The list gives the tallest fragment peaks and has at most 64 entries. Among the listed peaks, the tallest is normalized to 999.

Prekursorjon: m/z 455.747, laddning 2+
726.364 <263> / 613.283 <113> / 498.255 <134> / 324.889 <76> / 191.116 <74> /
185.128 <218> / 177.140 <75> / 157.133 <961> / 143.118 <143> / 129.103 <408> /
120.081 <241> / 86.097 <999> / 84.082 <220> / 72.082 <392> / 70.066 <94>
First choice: AILDSYTK, probability 90%
Formula: C41H67N9O14
Explained intensity: 75%
Bond coverage: 3 of 7
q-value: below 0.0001
Neutral mass: 909.479 Da
Order not fixed by the main ion series: A1-I2, S5-K8
Peak annotations:
84.08	K-17 immonium
86.10	L/I immonium
129.10	y1-18
157.13	a2
185.13	b2
498.26	y4
613.28	y5
726.36	y6

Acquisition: The analysed material came from Microbacterium sp. Experimental condition: strain: Viu2A. The protease here was trypsin. Instrument of acquisition: Q Exactive HF.